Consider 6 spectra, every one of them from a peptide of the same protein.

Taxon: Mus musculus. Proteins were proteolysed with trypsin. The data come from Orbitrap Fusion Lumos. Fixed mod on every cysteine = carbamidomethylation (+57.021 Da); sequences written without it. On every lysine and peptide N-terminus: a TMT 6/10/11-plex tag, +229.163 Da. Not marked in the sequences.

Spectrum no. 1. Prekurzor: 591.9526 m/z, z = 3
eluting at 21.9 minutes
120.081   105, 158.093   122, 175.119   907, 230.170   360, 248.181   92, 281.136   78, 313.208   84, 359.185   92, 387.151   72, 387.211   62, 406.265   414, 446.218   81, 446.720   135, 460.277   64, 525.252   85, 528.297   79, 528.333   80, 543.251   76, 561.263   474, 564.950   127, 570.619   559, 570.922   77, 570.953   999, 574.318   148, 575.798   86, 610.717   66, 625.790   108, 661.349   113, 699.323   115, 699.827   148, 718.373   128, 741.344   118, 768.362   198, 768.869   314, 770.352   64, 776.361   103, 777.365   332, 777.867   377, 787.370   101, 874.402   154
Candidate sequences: {"M(+15.99)FGGSGTSSRPSSN(+0.98)R": "strong"}
Peak labels:
ion	m/z
immonium F	120.081
y1-NH3+	158.093
y1+	175.119
intact tag	230.170
y5++	281.136
y6++	359.185
internal PSSN(+0.98)	387.151
y8++	446.218
b2-CH4SO+	460.277
y10++	525.252
y5-H2O+	543.251
y5+	561.263
precursor-CH4SO+++	570.619
precursor-CH4SO+++ 13C	570.953
b4-CH4SO+	574.318
y13++	625.790
b5-CH4SO+	661.349
y14++	699.323
y14++ 13C	699.827
b6-CH4SO+	718.373
y7-NH3+	787.370
y8-NH3+	874.402

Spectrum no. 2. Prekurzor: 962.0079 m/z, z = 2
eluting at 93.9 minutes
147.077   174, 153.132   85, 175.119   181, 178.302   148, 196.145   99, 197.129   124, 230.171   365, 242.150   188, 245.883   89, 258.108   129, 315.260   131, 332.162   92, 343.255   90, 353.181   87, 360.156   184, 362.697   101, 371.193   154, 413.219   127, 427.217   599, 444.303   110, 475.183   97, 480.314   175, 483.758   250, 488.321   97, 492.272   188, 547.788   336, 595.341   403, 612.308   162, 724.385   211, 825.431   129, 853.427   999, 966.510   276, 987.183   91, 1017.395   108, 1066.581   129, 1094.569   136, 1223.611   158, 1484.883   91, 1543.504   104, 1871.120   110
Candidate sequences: {"LHDEEIQELQAQIQ": "very strong"}
Peak labels:
ion	m/z
y1+	147.077
intact tag	230.171
y2-H2O+	242.150
internal QE	258.108
a1+	315.260
b1+	343.255
y3-NH3+	371.193
b2+	480.314
b7++	547.788
b3+	595.341
b8++	612.308
b4+	724.385
a5+	825.431
b5+	853.427
b6+	966.510
a7+	1066.581
b7+	1094.569
b8+	1223.611

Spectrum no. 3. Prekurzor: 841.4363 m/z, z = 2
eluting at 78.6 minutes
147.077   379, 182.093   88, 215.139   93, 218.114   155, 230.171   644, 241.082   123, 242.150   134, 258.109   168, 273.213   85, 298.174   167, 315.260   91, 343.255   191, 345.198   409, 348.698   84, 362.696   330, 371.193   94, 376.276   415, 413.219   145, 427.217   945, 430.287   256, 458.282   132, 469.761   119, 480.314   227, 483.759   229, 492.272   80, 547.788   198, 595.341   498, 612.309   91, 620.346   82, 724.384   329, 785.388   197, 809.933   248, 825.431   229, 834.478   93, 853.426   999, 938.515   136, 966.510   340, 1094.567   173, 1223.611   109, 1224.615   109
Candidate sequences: {"LHDEEIQELQAQ": "very strong"}
Peak labels:
ion	m/z
y1+	147.077
y2+	218.114
intact tag	230.171
internal IQ	242.150
internal QE	258.109
a1+	315.260
b1+	343.255
internal EIQ	371.193
b2+	480.314
b6++	483.759
b7++	547.788
b3+	595.341
b8++	612.309
b4+	724.384
a5+	825.431
b5+	853.426
a6+	938.515
b6+	966.510
b7+	1094.567
b8+	1223.611
b8+ 13C	1224.615

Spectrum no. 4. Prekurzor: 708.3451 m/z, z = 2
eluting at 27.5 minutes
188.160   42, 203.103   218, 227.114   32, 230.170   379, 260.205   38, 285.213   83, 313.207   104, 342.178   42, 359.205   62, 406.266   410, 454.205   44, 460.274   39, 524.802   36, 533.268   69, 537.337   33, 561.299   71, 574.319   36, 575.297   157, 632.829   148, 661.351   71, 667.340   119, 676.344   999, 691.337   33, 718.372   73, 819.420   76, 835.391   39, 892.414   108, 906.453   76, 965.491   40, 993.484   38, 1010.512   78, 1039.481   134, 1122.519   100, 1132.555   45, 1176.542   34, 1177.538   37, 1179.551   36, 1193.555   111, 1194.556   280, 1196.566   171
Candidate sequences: {"M(+15.99)FGGSGTSSRPS": "very strong"}
Peak labels:
ion	m/z
y2+	203.103
intact tag	230.170
y3-NH3+	342.178
y3+	359.205
b2-CH4SO+	460.274
y5+	533.268
b4-CH4SO+	574.319
b5-CH4SO+	661.351
precursor-CH4SO++	676.344
y7+	691.337
b6-CH4SO+	718.372
b7-CH4SO+	819.420
y9+	835.391
y10+	892.414
b8-CH4SO+	906.453
b9-CH4SO+	993.484
y11+	1039.481
b10-NH3+	1196.566

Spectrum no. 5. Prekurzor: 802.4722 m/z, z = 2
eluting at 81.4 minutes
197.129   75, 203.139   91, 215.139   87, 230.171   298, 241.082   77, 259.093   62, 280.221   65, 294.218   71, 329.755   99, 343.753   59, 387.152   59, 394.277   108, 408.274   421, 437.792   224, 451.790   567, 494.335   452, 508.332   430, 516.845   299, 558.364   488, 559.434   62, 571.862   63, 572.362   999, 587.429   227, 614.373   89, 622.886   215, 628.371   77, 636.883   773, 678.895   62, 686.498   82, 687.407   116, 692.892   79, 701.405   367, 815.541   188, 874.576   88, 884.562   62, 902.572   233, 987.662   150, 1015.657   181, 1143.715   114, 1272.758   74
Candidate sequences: {"KVESLQEEIA": "very strong"}
Peak labels:
ion	m/z
y2+	203.139
intact tag	230.171
internal EE-H2O	241.082
internal EE	259.093
internal QEE	387.152
b5++	508.332
a1+	559.434
b6++	572.362
b1+	587.429
b7-NH3++	628.371
b7++	636.883
b2+	686.498
b8-NH3++	692.892
b8++	701.405
b3+	815.541
a4+	874.576
b4-H2O+	884.562
b4+	902.572
a5+	987.662
b5+	1015.657
b6+	1143.715
b7+	1272.758

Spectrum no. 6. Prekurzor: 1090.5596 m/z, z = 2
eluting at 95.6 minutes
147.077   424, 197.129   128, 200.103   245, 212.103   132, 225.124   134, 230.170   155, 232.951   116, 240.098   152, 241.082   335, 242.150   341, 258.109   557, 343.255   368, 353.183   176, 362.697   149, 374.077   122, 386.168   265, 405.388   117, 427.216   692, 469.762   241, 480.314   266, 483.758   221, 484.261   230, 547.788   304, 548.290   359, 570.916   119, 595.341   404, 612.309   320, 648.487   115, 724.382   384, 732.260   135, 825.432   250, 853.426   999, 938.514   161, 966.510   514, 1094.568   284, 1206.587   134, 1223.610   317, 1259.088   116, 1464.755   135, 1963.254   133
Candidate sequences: {"LHDEEIQELQAQIQEQ": "very strong"}
Peak labels:
ion	m/z
y1+	147.077
internal QA	200.103
intact tag	230.170
internal IQ	242.150
y2-H2O+	258.109
b1+	343.255
y3-H2O+	386.168
b2+	480.314
b3+	595.341
b8++	612.309
b4+	724.382
a5+	825.432
b5+	853.426
a6+	938.514
b6+	966.510
b7+	1094.568
b8-NH3+	1206.587
b8+	1223.610
b10+	1464.755

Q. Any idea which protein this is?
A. Vimentin (Vim, P20152).

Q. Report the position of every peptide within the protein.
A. MFGGSGTSSRPS (14-25), MFGGSGTSSRPSSNR (14-28), KVESLQEEIA (223-232), LHDEEIQELQAQ (237-248), LHDEEIQELQAQIQ (237-250), LHDEEIQELQAQIQEQ (237-252).

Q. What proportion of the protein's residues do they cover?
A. Covered: 41 of 466 residues = 9%.